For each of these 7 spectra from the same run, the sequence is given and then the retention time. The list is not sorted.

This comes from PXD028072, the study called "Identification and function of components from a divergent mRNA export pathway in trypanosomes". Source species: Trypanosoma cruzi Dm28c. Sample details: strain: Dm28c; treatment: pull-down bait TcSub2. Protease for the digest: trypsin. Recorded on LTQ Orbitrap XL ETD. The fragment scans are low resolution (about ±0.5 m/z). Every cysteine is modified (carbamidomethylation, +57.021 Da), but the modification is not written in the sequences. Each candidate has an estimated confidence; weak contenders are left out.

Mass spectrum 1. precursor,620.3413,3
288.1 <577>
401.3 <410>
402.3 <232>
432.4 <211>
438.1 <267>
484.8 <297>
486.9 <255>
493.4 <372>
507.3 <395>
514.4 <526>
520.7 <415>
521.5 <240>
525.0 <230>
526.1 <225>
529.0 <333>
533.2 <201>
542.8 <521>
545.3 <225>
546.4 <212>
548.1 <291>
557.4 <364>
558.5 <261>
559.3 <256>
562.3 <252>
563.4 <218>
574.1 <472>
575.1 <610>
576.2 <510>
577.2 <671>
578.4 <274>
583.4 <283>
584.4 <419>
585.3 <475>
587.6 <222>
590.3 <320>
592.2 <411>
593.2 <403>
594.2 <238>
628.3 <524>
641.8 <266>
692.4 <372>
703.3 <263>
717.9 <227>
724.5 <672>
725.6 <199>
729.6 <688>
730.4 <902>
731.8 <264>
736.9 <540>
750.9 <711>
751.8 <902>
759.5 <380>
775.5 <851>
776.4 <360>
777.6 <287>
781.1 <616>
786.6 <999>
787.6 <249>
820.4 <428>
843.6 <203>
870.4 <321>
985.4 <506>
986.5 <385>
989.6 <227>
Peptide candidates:
1. LTNM(ox)TPPVDVFNLLLR [0.99]
Interpreted peaks:
288.1 <577> "y2"
401.3 <410> "y3"
402.3 <232> "unknown"
432.4 <211> "unknown"
438.1 <267> "unknown"
484.8 <297> "unknown"
486.9 <255> "unknown"
493.4 <372> "b9²⁺"
507.3 <395> "unknown"
514.4 <526> "y4"
520.7 <415> "unknown"
521.5 <240> "unknown"
525.0 <230> "unknown"
526.1 <225> "unknown"
529.0 <333> "unknown"
533.2 <201> "unknown"
542.8 <521> "b10²⁺"
545.3 <225> "y9²⁺"
546.4 <212> "unknown"
548.1 <291> "unknown"
557.4 <364> "unknown"
558.5 <261> "unknown"
559.3 <256> "unknown"
562.3 <252> "unknown"
563.4 <218> "unknown"
574.1 <472> "unknown"
575.1 <610> "unknown"
576.2 <510> "unknown"
577.2 <671> "b5"
578.4 <274> "unknown"
583.4 <283> "unknown"
584.4 <419> "unknown"
585.3 <475> "unknown"
587.6 <222> "unknown"
590.3 <320> "unknown"
592.2 <411> "unknown"
593.2 <403> "unknown"
594.2 <238> "unknown"
628.3 <524> "y5"
641.8 <266> "y11²⁺"
692.4 <372> "y12²⁺"
703.3 <263> "unknown"
717.9 <227> "unknown"
724.5 <672> "unknown"
725.6 <199> "unknown"
729.6 <688> "unknown"
730.4 <902> "unknown"
731.8 <264> "unknown"
736.9 <540> "unknown"
750.9 <711> "unknown"
751.8 <902> "unknown"
759.5 <380> "unknown"
775.5 <851> "y6"
776.4 <360> "y6+i"
777.6 <287> "unknown"
781.1 <616> "unknown"
786.6 <999> "b14²⁺"
787.6 <249> "unknown"
820.4 <428> "unknown"
843.6 <203> "unknown"
870.4 <321> "b8"
985.4 <506> "b9"
986.5 <385> "b9+i"
989.6 <227> "y8"
Retention time: 74.2 min

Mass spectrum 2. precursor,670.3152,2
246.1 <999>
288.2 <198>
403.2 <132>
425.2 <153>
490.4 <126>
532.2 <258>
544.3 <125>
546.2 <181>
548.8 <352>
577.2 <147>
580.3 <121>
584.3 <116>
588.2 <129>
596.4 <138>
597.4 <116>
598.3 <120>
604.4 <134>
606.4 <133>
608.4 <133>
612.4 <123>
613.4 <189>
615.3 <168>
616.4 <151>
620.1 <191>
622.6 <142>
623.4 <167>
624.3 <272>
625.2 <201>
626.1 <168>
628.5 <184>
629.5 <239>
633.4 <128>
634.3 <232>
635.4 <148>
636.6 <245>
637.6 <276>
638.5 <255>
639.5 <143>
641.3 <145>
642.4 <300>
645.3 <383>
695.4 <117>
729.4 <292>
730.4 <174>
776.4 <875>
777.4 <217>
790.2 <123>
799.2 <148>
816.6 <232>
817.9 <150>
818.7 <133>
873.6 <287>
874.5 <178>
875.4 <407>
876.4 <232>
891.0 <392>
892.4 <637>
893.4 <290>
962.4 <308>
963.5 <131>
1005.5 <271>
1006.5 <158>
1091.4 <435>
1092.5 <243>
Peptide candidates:
1. TM(ox)ESVMLEDLR [0.99]
Interpreted peaks:
246.1 <999> "unknown"
288.2 <198> "y2"
403.2 <132> "y3"
425.2 <153> "unknown"
490.4 <126> "unknown"
532.2 <258> "y4"
544.3 <125> "unknown"
546.2 <181> "y9²⁺ or b5-H2O"
548.8 <352> "unknown"
577.2 <147> "unknown"
580.3 <121> "unknown"
584.3 <116> "unknown"
588.2 <129> "unknown"
596.4 <138> "unknown"
597.4 <116> "unknown"
598.3 <120> "unknown"
604.4 <134> "unknown"
606.4 <133> "unknown"
608.4 <133> "unknown"
612.4 <123> "unknown"
613.4 <189> "unknown"
615.3 <168> "unknown"
616.4 <151> "unknown"
620.1 <191> "unknown"
622.6 <142> "unknown"
623.4 <167> "unknown"
624.3 <272> "unknown"
625.2 <201> "unknown"
626.1 <168> "unknown"
628.5 <184> "unknown"
629.5 <239> "unknown"
633.4 <128> "unknown"
634.3 <232> "unknown"
635.4 <148> "unknown"
636.6 <245> "unknown"
637.6 <276> "unknown"
638.5 <255> "unknown"
639.5 <143> "unknown"
641.3 <145> "unknown"
642.4 <300> "unknown"
645.3 <383> "y5"
695.4 <117> "unknown"
729.4 <292> "unknown"
730.4 <174> "unknown"
776.4 <875> "y6"
777.4 <217> "y6+i"
790.2 <123> "unknown"
799.2 <148> "unknown"
816.6 <232> "unknown"
817.9 <150> "unknown"
818.7 <133> "unknown"
873.6 <287> "unknown"
874.5 <178> "unknown"
875.4 <407> "y7"
876.4 <232> "y7+i"
891.0 <392> "unknown"
892.4 <637> "unknown"
893.4 <290> "unknown"
962.4 <308> "y8"
963.5 <131> "y8+i"
1005.5 <271> "unknown"
1006.5 <158> "unknown"
1091.4 <435> "y9"
1092.5 <243> "y9+i"
Retention time: 49.3 min

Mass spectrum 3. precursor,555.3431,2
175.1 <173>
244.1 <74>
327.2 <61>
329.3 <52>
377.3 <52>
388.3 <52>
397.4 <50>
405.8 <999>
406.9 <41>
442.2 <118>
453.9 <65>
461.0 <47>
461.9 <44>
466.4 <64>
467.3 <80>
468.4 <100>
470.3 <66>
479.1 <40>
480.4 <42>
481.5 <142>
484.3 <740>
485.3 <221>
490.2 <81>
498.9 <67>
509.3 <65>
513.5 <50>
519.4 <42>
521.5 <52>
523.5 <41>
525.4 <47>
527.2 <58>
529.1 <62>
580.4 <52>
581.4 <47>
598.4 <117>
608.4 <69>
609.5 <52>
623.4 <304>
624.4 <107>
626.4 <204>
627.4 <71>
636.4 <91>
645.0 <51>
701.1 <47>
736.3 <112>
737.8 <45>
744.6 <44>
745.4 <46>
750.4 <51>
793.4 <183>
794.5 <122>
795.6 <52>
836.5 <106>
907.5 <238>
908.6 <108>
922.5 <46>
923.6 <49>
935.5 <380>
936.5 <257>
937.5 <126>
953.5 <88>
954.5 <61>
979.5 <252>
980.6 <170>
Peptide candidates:
1. IGEGIRPLVR [0.99]
Interpreted peaks:
175.1 <173> "y1"
244.1 <74> "unknown"
327.2 <61> "unknown"
329.3 <52> "unknown"
377.3 <52> "y6²⁺"
388.3 <52> "unknown"
397.4 <50> "unknown"
405.8 <999> "y7²⁺"
406.9 <41> "unknown"
442.2 <118> "a5"
453.9 <65> "unknown"
461.0 <47> "unknown"
461.9 <44> "unknown"
466.4 <64> "y4-H2O"
467.3 <80> "y4-NH3"
468.4 <100> "b9²⁺"
470.3 <66> "b5"
479.1 <40> "unknown"
480.4 <42> "unknown"
481.5 <142> "unknown"
484.3 <740> "y4"
485.3 <221> "y4+i"
490.2 <81> "unknown"
498.9 <67> "y9²⁺"
509.3 <65> "unknown"
513.5 <50> "unknown"
519.4 <42> "unknown"
521.5 <52> "unknown"
523.5 <41> "unknown"
525.4 <47> "unknown"
527.2 <58> "unknown"
529.1 <62> "unknown"
580.4 <52> "unknown"
581.4 <47> "unknown"
598.4 <117> "a6"
608.4 <69> "b6-H2O"
609.5 <52> "unknown"
623.4 <304> "y5-NH3"
624.4 <107> "y5-NH3+i"
626.4 <204> "b6"
627.4 <71> "b6+i"
636.4 <91> "unknown"
645.0 <51> "unknown"
701.1 <47> "unknown"
736.3 <112> "unknown"
737.8 <45> "unknown"
744.6 <44> "unknown"
745.4 <46> "unknown"
750.4 <51> "unknown"
793.4 <183> "y7-NH3"
794.5 <122> "y7-NH3+i"
795.6 <52> "unknown"
836.5 <106> "b8"
907.5 <238> "unknown"
908.6 <108> "unknown"
922.5 <46> "y8-NH3"
923.6 <49> "unknown"
935.5 <380> "b9"
936.5 <257> "b9+i"
937.5 <126> "unknown"
953.5 <88> "unknown"
954.5 <61> "unknown"
979.5 <252> "y9-NH3"
980.6 <170> "y9-NH3+i"
Retention time: 38.8 min

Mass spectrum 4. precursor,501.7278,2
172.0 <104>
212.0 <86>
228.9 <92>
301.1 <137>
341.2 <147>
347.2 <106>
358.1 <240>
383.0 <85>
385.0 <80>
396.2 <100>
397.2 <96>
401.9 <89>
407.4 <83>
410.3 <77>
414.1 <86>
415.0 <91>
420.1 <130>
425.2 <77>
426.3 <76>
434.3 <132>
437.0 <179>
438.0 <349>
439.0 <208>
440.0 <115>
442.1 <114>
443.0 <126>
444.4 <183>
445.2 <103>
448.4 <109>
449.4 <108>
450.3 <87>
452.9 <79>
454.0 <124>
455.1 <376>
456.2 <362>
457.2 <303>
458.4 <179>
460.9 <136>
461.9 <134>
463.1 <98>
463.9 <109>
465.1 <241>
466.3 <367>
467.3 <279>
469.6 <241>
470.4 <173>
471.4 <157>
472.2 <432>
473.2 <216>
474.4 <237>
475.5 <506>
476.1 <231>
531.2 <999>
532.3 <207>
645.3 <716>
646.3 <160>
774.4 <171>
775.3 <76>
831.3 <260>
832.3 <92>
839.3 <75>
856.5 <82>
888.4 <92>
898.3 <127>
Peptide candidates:
1. NGGENPSAEK [0.99]
Interpreted peaks:
172.0 <104> "b2"
212.0 <86> "b3-NH3"
228.9 <92> "unknown"
301.1 <137> "unknown"
341.2 <147> "unknown"
347.2 <106> "y3"
358.1 <240> "b4"
383.0 <85> "unknown"
385.0 <80> "unknown"
396.2 <100> "unknown"
397.2 <96> "unknown"
401.9 <89> "unknown"
407.4 <83> "unknown"
410.3 <77> "unknown"
414.1 <86> "unknown"
415.0 <91> "unknown"
420.1 <130> "unknown"
425.2 <77> "unknown"
426.3 <76> "unknown"
434.3 <132> "y4"
437.0 <179> "unknown"
438.0 <349> "unknown"
439.0 <208> "unknown"
440.0 <115> "unknown"
442.1 <114> "unknown"
443.0 <126> "unknown"
444.4 <183> "unknown"
445.2 <103> "unknown"
448.4 <109> "unknown"
449.4 <108> "unknown"
450.3 <87> "unknown"
452.9 <79> "unknown"
454.0 <124> "unknown"
455.1 <376> "b5-NH3"
456.2 <362> "unknown"
457.2 <303> "unknown"
458.4 <179> "unknown"
460.9 <136> "unknown"
461.9 <134> "unknown"
463.1 <98> "unknown"
463.9 <109> "unknown"
465.1 <241> "unknown"
466.3 <367> "unknown"
467.3 <279> "unknown"
469.6 <241> "unknown"
470.4 <173> "unknown"
471.4 <157> "unknown"
472.2 <432> "b5"
473.2 <216> "unknown"
474.4 <237> "unknown"
475.5 <506> "unknown"
476.1 <231> "unknown"
531.2 <999> "y5"
532.3 <207> "y5+i"
645.3 <716> "y6"
646.3 <160> "y6+i"
774.4 <171> "y7"
775.3 <76> "y7+i"
831.3 <260> "y8"
832.3 <92> "y8+i"
839.3 <75> "b9-NH3"
856.5 <82> "b9"
888.4 <92> "y9"
898.3 <127> "unknown"
Retention time: 17.9 min

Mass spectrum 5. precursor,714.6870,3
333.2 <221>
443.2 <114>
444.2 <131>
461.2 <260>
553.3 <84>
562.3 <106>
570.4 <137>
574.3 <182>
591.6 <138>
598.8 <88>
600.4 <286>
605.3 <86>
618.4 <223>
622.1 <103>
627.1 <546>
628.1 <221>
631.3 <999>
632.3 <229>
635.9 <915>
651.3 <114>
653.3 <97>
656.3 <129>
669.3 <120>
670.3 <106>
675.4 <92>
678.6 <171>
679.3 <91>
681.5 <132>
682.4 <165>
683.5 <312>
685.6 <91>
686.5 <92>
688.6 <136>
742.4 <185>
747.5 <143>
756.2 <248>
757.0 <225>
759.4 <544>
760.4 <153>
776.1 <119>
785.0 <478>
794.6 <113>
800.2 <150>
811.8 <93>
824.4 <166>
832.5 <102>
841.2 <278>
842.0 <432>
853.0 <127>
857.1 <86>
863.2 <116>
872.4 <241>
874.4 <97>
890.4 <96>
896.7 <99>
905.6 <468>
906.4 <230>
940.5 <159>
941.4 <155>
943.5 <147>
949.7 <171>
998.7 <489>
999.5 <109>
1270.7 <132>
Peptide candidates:
1. MIMAHQTQEEALQGLQWK [0.99]
Interpreted peaks:
333.2 <221> "y2"
443.2 <114> "y3-H2O"
444.2 <131> "y3-NH3"
461.2 <260> "y3"
553.3 <84> "unknown"
562.3 <106> "unknown"
570.4 <137> "unknown"
574.3 <182> "y4"
591.6 <138> "unknown"
598.8 <88> "unknown"
600.4 <286> "b10²⁺"
605.3 <86> "unknown"
618.4 <223> "unknown"
622.1 <103> "unknown"
627.1 <546> "unknown"
628.1 <221> "unknown"
631.3 <999> "y5"
632.3 <229> "y5+i"
635.9 <915> "b11²⁺"
651.3 <114> "unknown"
653.3 <97> "unknown"
656.3 <129> "unknown"
669.3 <120> "unknown"
670.3 <106> "unknown"
675.4 <92> "unknown"
678.6 <171> "unknown"
679.3 <91> "unknown"
681.5 <132> "unknown"
682.4 <165> "unknown"
683.5 <312> "b12-H2O²⁺"
685.6 <91> "unknown"
686.5 <92> "unknown"
688.6 <136> "unknown"
742.4 <185> "unknown"
747.5 <143> "unknown"
756.2 <248> "unknown"
757.0 <225> "unknown"
759.4 <544> "y6"
760.4 <153> "y6+i"
776.1 <119> "unknown"
785.0 <478> "b14²⁺"
794.6 <113> "unknown"
800.2 <150> "unknown"
811.8 <93> "unknown"
824.4 <166> "unknown"
832.5 <102> "b15-H2O²⁺"
841.2 <278> "unknown"
842.0 <432> "unknown"
853.0 <127> "unknown"
857.1 <86> "unknown"
863.2 <116> "unknown"
872.4 <241> "y7"
874.4 <97> "unknown"
890.4 <96> "unknown"
896.7 <99> "unknown"
905.6 <468> "b16²⁺"
906.4 <230> "unknown"
940.5 <159> "unknown"
941.4 <155> "unknown"
943.5 <147> "y8"
949.7 <171> "y16²⁺"
998.7 <489> "b17²⁺"
999.5 <109> "unknown"
1270.7 <132> "unknown"
Retention time: 50.1 min

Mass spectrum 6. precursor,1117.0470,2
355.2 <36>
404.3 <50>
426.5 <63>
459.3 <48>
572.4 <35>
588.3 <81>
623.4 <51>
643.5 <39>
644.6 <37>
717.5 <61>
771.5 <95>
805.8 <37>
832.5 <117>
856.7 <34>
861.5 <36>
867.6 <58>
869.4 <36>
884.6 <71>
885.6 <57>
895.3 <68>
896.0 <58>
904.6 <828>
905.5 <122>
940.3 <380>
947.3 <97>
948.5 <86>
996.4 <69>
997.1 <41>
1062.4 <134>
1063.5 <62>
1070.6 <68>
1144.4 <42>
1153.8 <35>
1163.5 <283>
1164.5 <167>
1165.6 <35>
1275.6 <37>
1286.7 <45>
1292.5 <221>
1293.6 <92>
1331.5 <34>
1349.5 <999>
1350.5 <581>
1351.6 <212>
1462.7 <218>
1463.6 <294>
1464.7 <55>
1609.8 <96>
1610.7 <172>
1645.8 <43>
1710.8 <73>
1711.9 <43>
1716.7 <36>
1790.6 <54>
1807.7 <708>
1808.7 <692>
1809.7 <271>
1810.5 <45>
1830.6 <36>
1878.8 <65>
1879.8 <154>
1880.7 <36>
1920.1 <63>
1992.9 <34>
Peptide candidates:
1. LQIAPTFLGETDDDEALAGEK [0.99]
Interpreted peaks:
355.2 <36> "b3"
404.3 <50> "y4"
426.5 <63> "b4"
459.3 <48> "unknown"
572.4 <35> "unknown"
588.3 <81> "y6"
623.4 <51> "unknown"
643.5 <39> "unknown"
644.6 <37> "unknown"
717.5 <61> "y7"
771.5 <95> "b7"
805.8 <37> "unknown"
832.5 <117> "y8"
856.7 <34> "a8"
861.5 <36> "unknown"
867.6 <58> "b8-NH3"
869.4 <36> "unknown"
884.6 <71> "b8"
885.6 <57> "unknown"
895.3 <68> "unknown"
896.0 <58> "unknown"
904.6 <828> "y17²⁺"
905.5 <122> "unknown"
940.3 <380> "y18²⁺"
947.3 <97> "y9"
948.5 <86> "unknown"
996.4 <69> "y19²⁺"
997.1 <41> "unknown"
1062.4 <134> "y10"
1063.5 <62> "y10+i"
1070.6 <68> "b10"
1144.4 <42> "unknown"
1153.8 <35> "unknown"
1163.5 <283> "y11"
1164.5 <167> "y11+i"
1165.6 <35> "unknown"
1275.6 <37> "y12-NH3"
1286.7 <45> "b12"
1292.5 <221> "y12"
1293.6 <92> "y12+i"
1331.5 <34> "y13-H2O"
1349.5 <999> "y13"
1350.5 <581> "y13+i"
1351.6 <212> "unknown"
1462.7 <218> "y14"
1463.6 <294> "unknown"
1464.7 <55> "unknown"
1609.8 <96> "y15"
1610.7 <172> "unknown"
1645.8 <43> "b15"
1710.8 <73> "y16"
1711.9 <43> "y16+i"
1716.7 <36> "b16"
1790.6 <54> "y17-NH3"
1807.7 <708> "y17"
1808.7 <692> "y17+i"
1809.7 <271> "unknown"
1810.5 <45> "unknown"
1830.6 <36> "unknown"
1878.8 <65> "y18"
1879.8 <154> "unknown"
1880.7 <36> "unknown"
1920.1 <63> "unknown"
1992.9 <34> "unknown"
Retention time: 62.5 min

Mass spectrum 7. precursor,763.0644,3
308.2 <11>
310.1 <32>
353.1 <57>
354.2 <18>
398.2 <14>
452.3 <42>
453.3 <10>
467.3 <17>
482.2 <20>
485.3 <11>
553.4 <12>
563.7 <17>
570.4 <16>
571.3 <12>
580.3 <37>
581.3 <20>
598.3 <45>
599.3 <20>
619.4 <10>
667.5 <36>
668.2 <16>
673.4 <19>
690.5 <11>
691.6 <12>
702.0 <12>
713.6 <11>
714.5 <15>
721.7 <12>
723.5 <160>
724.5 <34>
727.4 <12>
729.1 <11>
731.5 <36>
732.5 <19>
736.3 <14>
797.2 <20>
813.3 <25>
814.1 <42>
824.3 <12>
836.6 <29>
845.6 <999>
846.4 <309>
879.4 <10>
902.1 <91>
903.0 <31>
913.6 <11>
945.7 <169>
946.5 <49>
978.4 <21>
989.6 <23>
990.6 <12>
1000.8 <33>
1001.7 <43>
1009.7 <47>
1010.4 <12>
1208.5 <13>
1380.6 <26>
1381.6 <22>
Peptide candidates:
1. LGVQSIPFPEQLVM(ox)IHGDYK [0.99]
Interpreted peaks:
308.2 <11> "unknown"
310.1 <32> "unknown"
353.1 <57> "unknown"
354.2 <18> "unknown"
398.2 <14> "unknown"
452.3 <42> "unknown"
453.3 <10> "unknown"
467.3 <17> "unknown"
482.2 <20> "y4"
485.3 <11> "unknown"
553.4 <12> "unknown"
563.7 <17> "unknown"
570.4 <16> "unknown"
571.3 <12> "unknown"
580.3 <37> "b6-H2O"
581.3 <20> "unknown"
598.3 <45> "b6"
599.3 <20> "b6+i"
619.4 <10> "unknown"
667.5 <36> "unknown"
668.2 <16> "unknown"
673.4 <19> "unknown"
690.5 <11> "unknown"
691.6 <12> "unknown"
702.0 <12> "unknown"
713.6 <11> "unknown"
714.5 <15> "unknown"
721.7 <12> "unknown"
723.5 <160> "y12²⁺"
724.5 <34> "unknown"
727.4 <12> "unknown"
729.1 <11> "unknown"
731.5 <36> "unknown"
732.5 <19> "unknown"
736.3 <14> "unknown"
797.2 <20> "unknown"
813.3 <25> "unknown"
814.1 <42> "unknown"
824.3 <12> "unknown"
836.6 <29> "y14-H2O²⁺"
845.6 <999> "y14²⁺"
846.4 <309> "unknown"
879.4 <10> "unknown"
902.1 <91> "y15²⁺"
903.0 <31> "unknown"
913.6 <11> "unknown"
945.7 <169> "y16²⁺"
946.5 <49> "unknown"
978.4 <21> "y8"
989.6 <23> "b18²⁺"
990.6 <12> "unknown"
1000.8 <33> "unknown"
1001.7 <43> "unknown"
1009.7 <47> "y17²⁺"
1010.4 <12> "unknown"
1208.5 <13> "unknown"
1380.6 <26> "unknown"
1381.6 <22> "unknown"
Retention time: 61.5 min